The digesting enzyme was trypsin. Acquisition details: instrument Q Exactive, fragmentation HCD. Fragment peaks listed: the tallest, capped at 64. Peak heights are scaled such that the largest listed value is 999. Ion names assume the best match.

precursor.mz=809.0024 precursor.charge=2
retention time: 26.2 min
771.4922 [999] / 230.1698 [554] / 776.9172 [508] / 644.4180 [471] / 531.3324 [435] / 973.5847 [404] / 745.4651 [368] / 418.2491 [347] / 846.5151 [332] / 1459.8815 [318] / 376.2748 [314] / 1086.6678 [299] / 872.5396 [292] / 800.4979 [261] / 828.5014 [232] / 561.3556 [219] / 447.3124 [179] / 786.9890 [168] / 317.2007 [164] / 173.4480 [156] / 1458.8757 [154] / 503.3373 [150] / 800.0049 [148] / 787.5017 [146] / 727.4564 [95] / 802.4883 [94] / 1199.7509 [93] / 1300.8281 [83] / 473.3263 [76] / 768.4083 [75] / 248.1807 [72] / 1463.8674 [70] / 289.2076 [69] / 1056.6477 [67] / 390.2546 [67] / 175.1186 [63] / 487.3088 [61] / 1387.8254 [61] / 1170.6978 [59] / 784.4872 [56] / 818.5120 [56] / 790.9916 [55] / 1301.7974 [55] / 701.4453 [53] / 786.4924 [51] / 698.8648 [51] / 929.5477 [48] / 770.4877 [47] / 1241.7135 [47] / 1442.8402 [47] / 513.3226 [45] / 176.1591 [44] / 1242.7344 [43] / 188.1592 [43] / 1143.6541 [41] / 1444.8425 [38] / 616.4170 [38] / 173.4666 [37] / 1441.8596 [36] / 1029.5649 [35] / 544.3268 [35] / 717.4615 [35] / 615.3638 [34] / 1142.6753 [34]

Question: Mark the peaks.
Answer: 230.1698 = whole tag, 289.2076 = a1, 317.2007 = b1, 376.2748 = y1, 390.2546 = a2, 418.2491 = b2, 447.3124 = y2, 503.3373 = a3, 513.3226 = b3-H2O, 531.3324 = b3, 544.3268 = y3-NH3, 561.3556 = y3, 644.4180 = b4, 727.4564 = b5-H2O, 745.4651 = b5, 771.4922 = y5, 800.0049 = precursor-H2O++, 818.5120 = a6, 828.5014 = b6-H2O, 846.5151 = b6, 872.5396 = y6, 973.5847 = y7, 1056.6477 = b8, 1086.6678 = y8, 1170.6978 = b9, 1199.7509 = y9

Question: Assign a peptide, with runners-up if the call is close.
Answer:
1. [TMT6plex]-STILTTPLNAK[TMT6plex]: 90%
2. [TMT6plex]-STLLTTPINAK[TMT6plex]: 10%
I/L variants: identical fragment masses.

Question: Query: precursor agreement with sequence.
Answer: Compared with the calculated m/z (809.0030), the error amounts to -0.7 ppm.

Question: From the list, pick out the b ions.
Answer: b1, b2, b3, b4, b5, b6, b8 and b9.